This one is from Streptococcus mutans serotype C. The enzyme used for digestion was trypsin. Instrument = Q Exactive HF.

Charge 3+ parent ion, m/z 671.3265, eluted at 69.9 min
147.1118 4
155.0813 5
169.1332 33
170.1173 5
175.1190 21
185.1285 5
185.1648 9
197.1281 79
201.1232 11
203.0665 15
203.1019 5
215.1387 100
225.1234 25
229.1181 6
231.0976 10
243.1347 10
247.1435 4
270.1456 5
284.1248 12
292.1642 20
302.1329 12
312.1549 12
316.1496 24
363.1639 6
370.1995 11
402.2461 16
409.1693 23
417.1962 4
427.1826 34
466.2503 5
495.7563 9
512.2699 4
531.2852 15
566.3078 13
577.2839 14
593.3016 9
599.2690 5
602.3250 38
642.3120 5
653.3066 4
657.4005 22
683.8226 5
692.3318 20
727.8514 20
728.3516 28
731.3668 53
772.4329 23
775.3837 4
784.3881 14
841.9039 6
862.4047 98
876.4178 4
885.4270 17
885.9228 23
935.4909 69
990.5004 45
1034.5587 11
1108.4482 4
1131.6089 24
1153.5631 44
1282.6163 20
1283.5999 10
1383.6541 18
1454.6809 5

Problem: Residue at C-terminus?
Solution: R, that is, arginine.

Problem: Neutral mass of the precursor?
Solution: Computed: 2010.958 Da. Method: (m/z − 1.00728) × 3.

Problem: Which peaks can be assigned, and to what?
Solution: 175.1190 -> y1+; 185.1285 -> int. LA; 201.1232 -> int. IS; 203.0665 -> int. SD; 203.1019 -> int. TE-CO; 215.1387 -> a2+; 225.1234 -> b2-H2O+; 229.1181 -> int. DL; 231.0976 -> int. TE; 243.1347 -> b2+; 284.1248 -> int. ATE-H2O; 292.1642 -> int. YK; 302.1329 -> int. ATE; 312.1549 -> b3-H2O+; 316.1496 -> int. ISD; 402.2461 -> y3+; 427.1826 -> b4-H2O+; 495.7563 -> y8++; 531.2852 -> y4+; 577.2839 -> y9++; 602.3250 -> y5+; 683.8226 -> y11-NH3++; 692.3318 -> y11++; 727.8514 -> y12++; 728.3516 -> y12++ isotope; 731.3668 -> y6+; 775.3837 -> y13-H2O++; 784.3881 -> y13++; 841.9039 -> y14++; 862.4047 -> y7+; 876.4178 -> y15-H2O++; 885.4270 -> y15++; 885.9228 -> y15++ isotope; 990.5004 -> y8+; 1153.5631 -> y9+; 1282.6163 -> y10+; 1383.6541 -> y11+; 1454.6809 -> y12+

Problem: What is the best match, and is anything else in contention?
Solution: EISDLATEYKMEAEQVR
Assignment confidence: 0.99

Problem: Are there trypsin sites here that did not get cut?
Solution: 1 altogether: after K10.

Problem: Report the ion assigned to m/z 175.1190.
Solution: Assignment for m/z 175.1190: y1+, i.e. the last residue (R), charge 1+.

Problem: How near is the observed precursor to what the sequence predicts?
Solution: m/z calculated: 671.3262. Resulting error: +0.4 ppm.